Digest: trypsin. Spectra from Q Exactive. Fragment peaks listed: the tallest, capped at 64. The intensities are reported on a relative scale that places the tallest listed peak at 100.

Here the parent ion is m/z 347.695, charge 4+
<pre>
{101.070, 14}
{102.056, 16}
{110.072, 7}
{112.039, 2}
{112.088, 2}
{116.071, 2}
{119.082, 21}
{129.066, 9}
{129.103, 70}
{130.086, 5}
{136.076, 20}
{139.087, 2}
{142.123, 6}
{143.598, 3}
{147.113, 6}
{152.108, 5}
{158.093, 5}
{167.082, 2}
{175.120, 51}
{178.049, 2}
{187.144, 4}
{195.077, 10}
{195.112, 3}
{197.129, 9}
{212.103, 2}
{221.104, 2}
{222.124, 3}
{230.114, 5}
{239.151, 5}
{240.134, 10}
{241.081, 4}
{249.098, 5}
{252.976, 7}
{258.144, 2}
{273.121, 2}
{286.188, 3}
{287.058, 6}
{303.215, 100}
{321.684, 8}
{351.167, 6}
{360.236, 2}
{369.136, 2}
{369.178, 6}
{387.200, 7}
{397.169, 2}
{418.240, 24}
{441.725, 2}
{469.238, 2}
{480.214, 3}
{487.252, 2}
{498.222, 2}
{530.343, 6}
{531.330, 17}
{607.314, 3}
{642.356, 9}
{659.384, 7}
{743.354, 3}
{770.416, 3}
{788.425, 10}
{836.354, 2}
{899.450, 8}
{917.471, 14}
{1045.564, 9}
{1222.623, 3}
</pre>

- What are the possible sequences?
  LTQKEEQLDKR, 99%

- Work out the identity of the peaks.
  175.120 [y1 +R], 303.215 [y2 +K], 152.108 [y2++], 418.240 [y3 +D], 531.330 [y4 +L], 659.384 [y5 +Q], 788.425 [y6 +E], 917.471 [y7 +E], 1045.564 [y8 +K], 158.093 [y1-NH3], 286.188 [y2-NH3], 143.598 [y2-NH3++], 642.356 [y5-NH3], 321.684 [y5-NH3++], 770.416 [y6-H2O], 899.450 [y7-H2O], 197.129 [b2-H2O], 187.144 [a2], 212.103 [int TQ-H2O], 230.114 [int TQ], 240.134 [int KE-H2O], 258.144 [int KE], 487.252 [int TQKE], 101.070 [immonium Q], 102.056 [immonium E], 112.088 [immonium R-NH3]

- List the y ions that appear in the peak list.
  y1, y2, y3, y4, y5, y6, y7 and y8.